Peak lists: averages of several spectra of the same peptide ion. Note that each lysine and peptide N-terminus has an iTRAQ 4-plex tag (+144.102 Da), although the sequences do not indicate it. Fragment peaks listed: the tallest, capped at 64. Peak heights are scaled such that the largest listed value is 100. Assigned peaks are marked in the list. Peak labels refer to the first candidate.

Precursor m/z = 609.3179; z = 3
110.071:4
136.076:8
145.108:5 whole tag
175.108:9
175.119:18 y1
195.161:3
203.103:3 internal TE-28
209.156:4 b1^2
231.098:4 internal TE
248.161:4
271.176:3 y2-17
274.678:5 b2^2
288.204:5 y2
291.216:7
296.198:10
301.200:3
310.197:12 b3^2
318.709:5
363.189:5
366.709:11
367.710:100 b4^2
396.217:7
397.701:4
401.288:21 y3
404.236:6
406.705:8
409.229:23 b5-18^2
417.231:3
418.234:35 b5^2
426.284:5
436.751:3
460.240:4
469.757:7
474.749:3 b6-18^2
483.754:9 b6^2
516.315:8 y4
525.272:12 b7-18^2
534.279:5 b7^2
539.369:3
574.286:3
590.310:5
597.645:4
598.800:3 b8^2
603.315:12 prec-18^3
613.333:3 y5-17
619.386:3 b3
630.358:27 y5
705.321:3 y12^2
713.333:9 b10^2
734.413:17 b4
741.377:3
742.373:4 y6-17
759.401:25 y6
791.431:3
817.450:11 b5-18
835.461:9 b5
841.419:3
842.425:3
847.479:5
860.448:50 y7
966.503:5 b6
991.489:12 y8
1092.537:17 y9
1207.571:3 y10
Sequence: KMADTMTENDLLR
Posterior probability: 99%
Modifications: only the fixed ones
Share of listed intensity explained: 77%
Cleavages seen: 12 of 12
Source protein: Falcilysin (FLN, Q76NL8)
Taxon: Plasmodium falciparum
Order taken from the database: none

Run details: Organism: Plasmodium falciparum. Fragmentation type: HCD.